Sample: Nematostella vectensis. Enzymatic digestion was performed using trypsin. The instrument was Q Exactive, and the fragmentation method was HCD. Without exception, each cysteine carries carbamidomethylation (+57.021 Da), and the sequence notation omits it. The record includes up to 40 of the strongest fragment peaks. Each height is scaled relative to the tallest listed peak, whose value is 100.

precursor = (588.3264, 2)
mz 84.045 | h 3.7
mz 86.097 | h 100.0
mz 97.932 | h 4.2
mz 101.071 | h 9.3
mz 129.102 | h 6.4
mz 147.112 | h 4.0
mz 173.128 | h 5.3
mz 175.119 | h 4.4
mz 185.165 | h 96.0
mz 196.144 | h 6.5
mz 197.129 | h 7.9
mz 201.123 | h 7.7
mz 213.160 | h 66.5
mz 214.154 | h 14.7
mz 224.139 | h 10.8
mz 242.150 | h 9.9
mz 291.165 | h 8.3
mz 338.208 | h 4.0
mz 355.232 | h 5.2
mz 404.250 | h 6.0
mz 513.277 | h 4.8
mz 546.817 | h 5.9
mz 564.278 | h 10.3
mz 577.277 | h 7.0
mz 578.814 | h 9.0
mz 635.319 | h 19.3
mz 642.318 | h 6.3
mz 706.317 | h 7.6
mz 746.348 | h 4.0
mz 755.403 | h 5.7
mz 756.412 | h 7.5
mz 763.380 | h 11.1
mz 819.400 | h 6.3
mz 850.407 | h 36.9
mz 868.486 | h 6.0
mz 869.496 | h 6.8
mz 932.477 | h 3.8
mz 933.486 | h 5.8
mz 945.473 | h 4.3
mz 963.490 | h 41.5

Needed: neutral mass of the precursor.
That works out to 1174.638 Da: (m/z − 1.00728) × 2.

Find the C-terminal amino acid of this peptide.
Lysine (K).

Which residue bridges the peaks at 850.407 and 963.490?
Between the peaks lies a gap of 113.083, matching leucine or isoleucine (L/I), for which the residue mass is 113.084.

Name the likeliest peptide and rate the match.
LVLSQACLGSK (confidence 99%)

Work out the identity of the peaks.
147.112	y1
291.165	y3
404.250	y4
564.278	y5
635.319	y6
763.380	y7
850.407	y8
963.490	y9
213.160	b2
129.102	y1-H2O
746.348	y7-NH3
945.473	y9-H2O
185.165	a2
173.128	internal LS-CO
201.123	internal LS
84.045	Q-NH3 immonium
86.097	L/I immonium
101.071	Q immonium

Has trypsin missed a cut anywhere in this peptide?
The peptide contains none.

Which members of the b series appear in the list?
b2.

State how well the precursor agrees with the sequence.
That is an error of +0.2 ppm, since the calculated m/z is 588.3263.

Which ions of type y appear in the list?
y1, y3, y4, y5, y6, y7, y8 and y9.